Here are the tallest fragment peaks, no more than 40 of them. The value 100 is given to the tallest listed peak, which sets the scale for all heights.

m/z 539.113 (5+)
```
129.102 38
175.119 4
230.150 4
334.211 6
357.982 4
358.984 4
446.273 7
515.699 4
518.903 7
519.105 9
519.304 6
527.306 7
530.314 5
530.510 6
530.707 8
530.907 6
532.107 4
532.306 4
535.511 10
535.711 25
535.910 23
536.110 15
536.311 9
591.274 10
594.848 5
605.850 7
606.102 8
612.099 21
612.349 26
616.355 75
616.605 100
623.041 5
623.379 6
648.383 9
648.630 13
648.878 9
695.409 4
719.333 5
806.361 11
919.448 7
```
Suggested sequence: TKSGRSAHQVARYRPRAPIIAVTR
Chance of being right: 0.60
Observed mass: 2690.529 Da
Peak identities:
175.12  y1+
230.15  b2+
446.27  y4+
518.90  y23^5
519.11  y23^5 iso1
519.30  y23^5 iso2
535.51  precursor-H2O^5
535.71  precursor-NH3^5
535.91  precursor-NH3^5 iso1
536.11  precursor-NH3^5 iso2
536.31  precursor-NH3^5 iso3
623.04  y16+++
623.38  y16+++ iso1
Further peaks fit a co-eluting peptide: LEKQPVLSQTEARD/3 at m/z 538.62, with y5+ 591.27, b6+ 695.41, y6+ 719.33, y7+ 806.36, y8+ 919.45

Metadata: Species listed for the study: Escherichia coli and Homo sapiens. Enzyme: none (no digestion step). Tandem mass spectra were obtained on Orbitrap Exploris 480 by means of HCD fragmentation.